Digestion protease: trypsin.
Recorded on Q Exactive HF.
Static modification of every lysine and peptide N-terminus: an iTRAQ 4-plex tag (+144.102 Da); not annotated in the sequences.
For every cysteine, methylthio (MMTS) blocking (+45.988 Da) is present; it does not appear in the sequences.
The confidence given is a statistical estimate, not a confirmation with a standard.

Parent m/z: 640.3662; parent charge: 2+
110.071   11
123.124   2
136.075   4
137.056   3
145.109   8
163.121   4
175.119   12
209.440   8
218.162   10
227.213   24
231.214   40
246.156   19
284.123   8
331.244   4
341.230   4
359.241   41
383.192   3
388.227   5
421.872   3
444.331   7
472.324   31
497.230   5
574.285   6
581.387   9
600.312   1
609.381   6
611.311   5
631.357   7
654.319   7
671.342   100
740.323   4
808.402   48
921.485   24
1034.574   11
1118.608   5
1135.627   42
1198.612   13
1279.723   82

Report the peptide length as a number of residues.
Residues: 10.

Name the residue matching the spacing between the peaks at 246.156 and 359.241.
It works out to 113.085, which fits leucine or isoleucine (L/I) (residue mass 113.084).

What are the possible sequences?
TIIHPGEVNR - 99%

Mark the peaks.
- 175.119: y1+
- 388.227: y3+
- 574.285: y5+
- 671.342: y6+
- 808.402: y7+
- 921.485: y8+
- 1034.574: y9+
- 246.156: b1+
- 359.241: b2+
- 472.324: b3+
- 609.381: b4+
- 654.319: y6-NH3+
- 341.230: b2-H2O+
- 218.162: a1+
- 331.244: a2+
- 444.331: a3+
- 581.387: a4+
- 631.357: precursor-H2O++
- 1279.723: precursor+
- 284.123: internal-PGE
- 383.192: internal-PGEV
- 497.230: internal-PGEVN
- 110.071: imm H
- 145.109: intact tag

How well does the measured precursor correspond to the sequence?
The calculated value is m/z 640.3656, and the resulting error is +1.0 ppm.

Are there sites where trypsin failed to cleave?
None were missed.